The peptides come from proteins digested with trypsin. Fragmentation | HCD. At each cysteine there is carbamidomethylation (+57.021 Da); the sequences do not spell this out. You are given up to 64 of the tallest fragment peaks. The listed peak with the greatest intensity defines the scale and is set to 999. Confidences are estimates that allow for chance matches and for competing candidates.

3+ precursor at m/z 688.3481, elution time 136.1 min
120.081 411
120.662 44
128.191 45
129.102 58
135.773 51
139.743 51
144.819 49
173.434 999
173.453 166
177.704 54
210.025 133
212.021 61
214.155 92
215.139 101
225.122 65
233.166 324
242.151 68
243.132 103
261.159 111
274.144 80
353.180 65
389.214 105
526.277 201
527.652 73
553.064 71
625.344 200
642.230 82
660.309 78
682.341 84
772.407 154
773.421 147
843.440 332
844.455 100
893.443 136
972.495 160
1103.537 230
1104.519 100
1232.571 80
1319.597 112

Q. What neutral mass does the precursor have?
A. 2062.022 Da = 3 × (m/z − 1.00728).

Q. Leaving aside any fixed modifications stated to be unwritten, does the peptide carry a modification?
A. No.

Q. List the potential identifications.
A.
- FLQLELSEMEAFVNQHK | 99%

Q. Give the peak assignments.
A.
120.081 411 immonium F
120.662 44 unassigned
128.191 45 unassigned
129.102 58 y1-H2O
135.773 51 unassigned
139.743 51 unassigned
144.819 49 unassigned
173.434 999 unassigned
173.453 166 unassigned
177.704 54 unassigned
210.025 133 unassigned
212.021 61 unassigned
214.155 92 int(LQ-CO)
215.139 101 int(LE-CO)
225.122 65 int(LE-H2O)
233.166 324 a2
242.151 68 int(LQ)
243.132 103 int(LE)
261.159 111 b2
274.144 80 unassigned
353.180 65 unassigned
389.214 105 b3
526.277 201 y4
527.652 73 unassigned
553.064 71 unassigned
625.344 200 y5
642.230 82 unassigned
660.309 78 y11++
682.341 84 parent-H2O+++
772.407 154 y6
773.421 147 unassigned
843.440 332 y7
844.455 100 unassigned
893.443 136 y15-NH3++
972.495 160 y8
1103.537 230 y9
1104.519 100 unassigned
1232.571 80 y10
1319.597 112 y11

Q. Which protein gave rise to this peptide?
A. BBSome complex member BBS1 (Bbs1, Q3V3N7), residues 174 to 190.